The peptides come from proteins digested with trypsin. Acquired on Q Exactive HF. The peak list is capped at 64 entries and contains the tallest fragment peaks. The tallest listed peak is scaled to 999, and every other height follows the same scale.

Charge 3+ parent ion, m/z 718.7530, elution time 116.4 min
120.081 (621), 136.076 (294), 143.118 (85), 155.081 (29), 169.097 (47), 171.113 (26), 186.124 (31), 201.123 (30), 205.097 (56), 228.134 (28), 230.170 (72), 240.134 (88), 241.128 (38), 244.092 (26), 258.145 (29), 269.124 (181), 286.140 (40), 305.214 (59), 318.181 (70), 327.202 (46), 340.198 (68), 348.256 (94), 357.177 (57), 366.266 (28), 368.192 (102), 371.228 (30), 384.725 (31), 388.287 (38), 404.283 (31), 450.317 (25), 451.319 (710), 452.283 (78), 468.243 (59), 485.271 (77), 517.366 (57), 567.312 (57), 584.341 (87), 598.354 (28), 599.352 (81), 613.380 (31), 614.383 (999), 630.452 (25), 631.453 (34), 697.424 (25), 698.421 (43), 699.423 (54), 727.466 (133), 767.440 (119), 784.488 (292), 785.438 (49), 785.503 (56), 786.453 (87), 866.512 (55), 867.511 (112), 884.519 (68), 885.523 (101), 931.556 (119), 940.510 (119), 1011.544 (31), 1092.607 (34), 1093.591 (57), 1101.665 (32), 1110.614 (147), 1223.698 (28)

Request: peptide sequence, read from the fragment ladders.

The precursor has m/z 718.7530 and charge 3+, which gives a neutral mass of 2153.237 Da.

y series, C-terminal residue first, counted from water plus a proton (19.018):
y1 451.319: +432.301 = K(+304.21)
y2 614.383: +163.064 = Y
y3 727.466: +113.083 = L/I
y4 784.488: +57.022 = G
y5 931.556: +147.068 = F
y7 1101.665: +170.109 = a gap, perhaps A + V, or G + L/I
Gap from the last y ion to MH+: 1052.58 = an open gap

b ions, from the N-terminus, starting at a proton (1.007):
b 258.145: +257.138 = a gap, perhaps R + T
b 371.228: +113.083 = L/I
b 485.271: +114.043 = N
b 584.341: +99.070 = V
b 697.424: +113.083 = L/I
b 940.510: +243.086 = a gap, perhaps D + Q, or E + N, or G + W
b 1110.614: +170.104 = a gap, perhaps A + V, or G + L/I
b 1223.698: +113.084 = L/I

Between the cleavages of b 940.510 and y 1101.665, by the precursor mass: 113.08 = L/I
Between the cleavages of b 1110.614 and y 1101.665, by the precursor mass: 57.03 = G

Partial sequence: (257.138 Da)LNVL(243.086 Da)LGLFGLYK[+304.2071]. I and L are not distinguished.

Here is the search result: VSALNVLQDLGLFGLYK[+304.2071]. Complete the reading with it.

VSA weighs 257.138, for the gap of 257.138.
QD weighs 243.086, for the gap of 243.086.
The peptide's calculated mass is 2153.242 Da.

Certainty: 99%
Fragment assignments: 614.383 y2, 451.319 y1, 120.081 imm F, 136.076 imm Y, 784.488 y4, 1110.614 b11, 727.466 y3, 931.556 y5, 940.510 b9, 240.134 b3-H2O, 584.341 b6, 143.118 internal LG-CO, 485.271 b5, 318.181 internal GLF, 468.243 b5-NH3, 305.214 whole tag, 567.312 b6-NH3, 1093.591 b11-NH3, 357.177 internal LQD, 205.097 internal FG, 169.097 b2-H2O, 327.202 internal LNV, 286.140 internal DLG, 1092.607 b11-H2O, 1101.665 y7, 371.228 b4, 258.145 b3, 1223.698 b12, 228.134 internal LN, 244.092 internal QD, 171.113 internal LG, 697.424 b7